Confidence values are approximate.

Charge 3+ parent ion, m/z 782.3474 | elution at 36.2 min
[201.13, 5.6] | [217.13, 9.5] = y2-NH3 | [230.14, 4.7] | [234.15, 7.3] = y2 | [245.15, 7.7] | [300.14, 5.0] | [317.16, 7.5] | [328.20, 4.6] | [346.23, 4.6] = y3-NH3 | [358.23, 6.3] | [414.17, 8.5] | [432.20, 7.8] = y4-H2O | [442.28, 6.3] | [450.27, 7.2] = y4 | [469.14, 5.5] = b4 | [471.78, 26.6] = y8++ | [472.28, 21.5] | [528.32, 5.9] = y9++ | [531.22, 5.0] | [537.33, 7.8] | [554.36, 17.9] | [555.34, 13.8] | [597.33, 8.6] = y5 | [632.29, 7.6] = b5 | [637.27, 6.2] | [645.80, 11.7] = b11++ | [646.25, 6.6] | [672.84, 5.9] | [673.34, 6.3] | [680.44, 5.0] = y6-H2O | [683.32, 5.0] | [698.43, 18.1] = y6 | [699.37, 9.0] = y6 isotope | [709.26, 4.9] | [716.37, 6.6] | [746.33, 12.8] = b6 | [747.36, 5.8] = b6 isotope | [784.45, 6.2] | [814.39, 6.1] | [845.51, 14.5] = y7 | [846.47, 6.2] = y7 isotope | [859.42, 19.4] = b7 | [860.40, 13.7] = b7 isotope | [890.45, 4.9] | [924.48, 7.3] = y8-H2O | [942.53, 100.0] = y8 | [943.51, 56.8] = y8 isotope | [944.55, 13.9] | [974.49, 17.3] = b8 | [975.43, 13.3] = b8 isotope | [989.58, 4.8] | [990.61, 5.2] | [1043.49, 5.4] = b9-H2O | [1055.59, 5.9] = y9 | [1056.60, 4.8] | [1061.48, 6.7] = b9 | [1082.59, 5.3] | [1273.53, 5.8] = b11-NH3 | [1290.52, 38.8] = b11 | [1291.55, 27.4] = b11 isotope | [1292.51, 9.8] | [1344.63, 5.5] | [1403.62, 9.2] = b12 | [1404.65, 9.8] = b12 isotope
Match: DSEHYNLDSNDLPFTFSESK, very high
Calculated monoisotopic mass: 2344.0131 Da; Precursor mass error: +3.1 ppm; Share of listed intensity explained: 69%; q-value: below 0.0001; From protein: PilT protein domain protein (Nmar_1054, A9A4H2); Taxon: Nitrosopumilus maritimus; Precursor neutral mass: 2344.020 Da; Order taken from the database: D1-H4, N10-D11, S17-E18, S19-K20

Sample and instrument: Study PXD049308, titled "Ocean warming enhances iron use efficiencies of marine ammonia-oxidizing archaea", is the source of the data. organism=Nitrosopumilus maritimus SCM1. Conditions of this sample: strain: SCM1; material: whole cells; medium: trace metal clean medium with 1 mM ammonia. Cleaved with trypsin. Acquisition was done on Orbitrap Fusion. Fragment m/z values are accurate only to about 0.5.